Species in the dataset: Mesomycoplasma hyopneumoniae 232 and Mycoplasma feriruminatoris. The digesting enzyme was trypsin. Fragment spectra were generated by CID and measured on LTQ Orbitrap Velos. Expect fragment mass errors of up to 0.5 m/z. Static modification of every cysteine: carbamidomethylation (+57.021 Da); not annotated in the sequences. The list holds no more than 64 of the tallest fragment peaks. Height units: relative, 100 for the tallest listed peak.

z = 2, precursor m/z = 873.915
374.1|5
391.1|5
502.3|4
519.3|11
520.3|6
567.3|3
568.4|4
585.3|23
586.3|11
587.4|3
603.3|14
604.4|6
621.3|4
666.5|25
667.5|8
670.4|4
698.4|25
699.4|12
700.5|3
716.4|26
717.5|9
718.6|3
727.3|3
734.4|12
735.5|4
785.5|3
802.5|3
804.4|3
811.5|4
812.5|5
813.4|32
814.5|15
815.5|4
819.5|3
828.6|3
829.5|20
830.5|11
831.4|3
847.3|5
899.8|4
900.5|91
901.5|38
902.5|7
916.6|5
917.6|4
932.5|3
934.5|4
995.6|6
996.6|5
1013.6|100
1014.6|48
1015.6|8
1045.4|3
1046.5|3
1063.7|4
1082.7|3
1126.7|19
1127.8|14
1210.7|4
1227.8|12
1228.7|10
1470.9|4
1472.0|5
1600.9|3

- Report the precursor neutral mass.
  The m/z less the proton mass (1.00728), all multiplied by 2, is 1745.815 Da.

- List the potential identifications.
  EFDQTILSFFNEEK - very high

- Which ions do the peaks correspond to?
  519.3 (y(4)+), 520.3 (b(4)+), 603.3 (b(5)-H2O+), 621.3 (b(5)+), 666.5 (y(5)+), 667.5 (y(5)+ iso1), 716.4 (b(6)-H2O+), 734.4 (b(6)+), 735.5 (b(6)+ iso1), 813.4 (y(6)+), 814.5 (y(6)+ iso1), 819.5 (a(7)+), 829.5 (b(7)-H2O+), 900.5 (y(7)+), 901.5 (y(7)+ iso1), 916.6 (b(8)-H2O+), 934.5 (b(8)+), 995.6 (y(8)-H2O+), 1013.6 (y(8)+), 1014.6 (y(8)+ iso1), 1063.7 (b(9)-H2O+), 1126.7 (y(9)+), 1127.8 (y(9)+ iso1), 1227.8 (y(10)+), 1228.7 (b(10)+), 1470.9 (y(12)+)